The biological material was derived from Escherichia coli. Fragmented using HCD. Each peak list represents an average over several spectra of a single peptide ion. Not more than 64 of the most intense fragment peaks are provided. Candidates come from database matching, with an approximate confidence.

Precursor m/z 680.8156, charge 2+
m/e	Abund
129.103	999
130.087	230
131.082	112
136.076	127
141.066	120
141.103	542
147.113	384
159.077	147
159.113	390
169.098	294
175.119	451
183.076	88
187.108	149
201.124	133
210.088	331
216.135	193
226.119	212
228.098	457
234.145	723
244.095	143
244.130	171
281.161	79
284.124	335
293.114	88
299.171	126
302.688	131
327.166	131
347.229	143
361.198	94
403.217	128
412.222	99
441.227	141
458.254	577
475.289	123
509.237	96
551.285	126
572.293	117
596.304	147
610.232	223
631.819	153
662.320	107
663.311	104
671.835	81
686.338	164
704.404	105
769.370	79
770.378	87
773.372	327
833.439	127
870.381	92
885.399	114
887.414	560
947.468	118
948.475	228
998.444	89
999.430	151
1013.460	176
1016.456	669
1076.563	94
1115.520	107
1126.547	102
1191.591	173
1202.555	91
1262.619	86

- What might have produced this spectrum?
  GTSVENSNNPWR
Certainty: 0.99

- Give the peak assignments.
  131.082 is a2+ | 141.066 is b2-H2O+ | 159.077 is b2+ | 175.119 is y1+ | 228.098 is b3-H2O+ | 327.166 is b4-H2O+ | 361.198 is y2+ | 441.227 is y3-NH3+ | 458.254 is y3+ | 572.293 is y4+ | 686.338 is y5+ | 773.372 is y6+ | 870.381 is y7-NH3+ | 887.414 is y7+ | 998.444 is y8-H2O+ | 999.430 is y8-NH3+ | 1016.456 is y8+ | 1115.520 is y9+ | 1202.555 is y10+

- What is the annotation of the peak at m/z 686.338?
  It is y5+ at m/z 686.338: the last 5 residues (NNPWR), charge 1+.

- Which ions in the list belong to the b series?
  b2.

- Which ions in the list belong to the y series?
  y1, y2, y3, y4, y5, y6, y7, y8, y9 and y10.